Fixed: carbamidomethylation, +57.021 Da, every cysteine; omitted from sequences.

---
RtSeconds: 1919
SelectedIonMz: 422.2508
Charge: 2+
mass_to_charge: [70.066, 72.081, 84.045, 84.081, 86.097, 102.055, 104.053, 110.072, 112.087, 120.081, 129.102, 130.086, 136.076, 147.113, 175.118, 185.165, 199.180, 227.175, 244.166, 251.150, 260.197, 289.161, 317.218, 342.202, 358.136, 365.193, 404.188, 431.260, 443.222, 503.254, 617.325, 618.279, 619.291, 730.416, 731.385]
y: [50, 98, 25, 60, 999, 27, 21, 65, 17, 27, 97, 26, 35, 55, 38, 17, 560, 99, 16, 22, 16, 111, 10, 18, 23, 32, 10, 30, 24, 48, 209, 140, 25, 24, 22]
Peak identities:
y1	147.113
y2	260.197
y3	317.218
y4	431.260
y6	617.325
y7	730.416
b2	227.175
y1-H2O	129.102
y1-NH3	130.086
a2	199.180
int. GENG	358.136
imm E-H2O	84.045
imm K-NH3	84.081
imm L/I	86.097
imm E	102.055
Peptide matches:
#1 LIGENGLK (secure)
Modifications: none
Chemical formula: C37H66N10O12
Calculated monoisotopic mass: 842.4862 Da
Bonds covered: 6 of 7
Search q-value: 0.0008
Protein match: Methionine aminopeptidase 2 (100117535, A0A7M7G2S0)
Position in protein: 202-209
Taxon: Nasonia vitripennis
Residues whose order the peaks leave open: G3-E4

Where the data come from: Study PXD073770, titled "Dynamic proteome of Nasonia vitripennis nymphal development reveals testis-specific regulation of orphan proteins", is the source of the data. The sample was obtained from Nasonia vitripennis. The digesting enzyme was trypsin. Instrument = Q Exactive HF.